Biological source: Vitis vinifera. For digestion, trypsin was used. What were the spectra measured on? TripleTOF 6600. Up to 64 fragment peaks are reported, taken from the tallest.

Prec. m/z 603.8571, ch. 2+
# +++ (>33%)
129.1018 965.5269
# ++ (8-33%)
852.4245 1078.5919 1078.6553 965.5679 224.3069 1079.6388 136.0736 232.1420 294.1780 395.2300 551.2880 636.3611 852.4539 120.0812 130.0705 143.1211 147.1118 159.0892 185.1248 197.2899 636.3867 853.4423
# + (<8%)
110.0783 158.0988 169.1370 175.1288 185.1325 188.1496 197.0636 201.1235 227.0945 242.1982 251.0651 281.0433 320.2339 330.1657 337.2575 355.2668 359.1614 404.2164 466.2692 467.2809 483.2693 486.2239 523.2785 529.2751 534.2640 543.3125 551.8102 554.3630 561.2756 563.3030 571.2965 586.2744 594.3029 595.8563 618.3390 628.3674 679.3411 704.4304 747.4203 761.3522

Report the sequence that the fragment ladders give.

Precursor neutral mass is 1205.700 Da (m/z 603.8571, charge state 2+).

y ions, from the C-terminus, starting at water plus a proton (19.018):
y1 147.1118: +128.0940 = K
y2 294.1780: +147.0662 = F
y3 395.2300: +101.0520 = T
y4 466.2692: +71.0392 = A
y5 523.2785: +57.0093 = G
y6 636.3611: +113.0826 = L/I
y8 852.4539: +216.0928 = perhaps D + T, or E + S (order unknown)
y9 965.5269: +113.0730 = L/I
y10 1078.5919: +113.0650 = L/I
Taking the last y ion from MH+ leaves 128.12 = K

The steps fix KLL<gap 216.0928>LGATFK, where a mass stands for residues that they leave open. L is written for L/I.

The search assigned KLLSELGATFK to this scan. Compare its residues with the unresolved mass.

216.0928 Da is SE, whose residues add up to 216.075.
Total: 1205.702 Da calculated, 1205.700 Da from the precursor.

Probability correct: 99%
Ion assignments: 120.0812 (imm F); 129.1018 (y1-H2O); 147.1118 (y1); 294.1780 (y2); 330.1657 (LSE internal); 337.2575 (b3-H2O); 355.2668 (b3); 395.2300 (y3); 466.2692 (y4); 483.2693 (y9^2+); 523.2785 (y5); 618.3390 (y6-H2O); 636.3611 (y6); 747.4203 (y7-H2O); 852.4539 (y8); 965.5269 (y9); 1078.5919 (y10)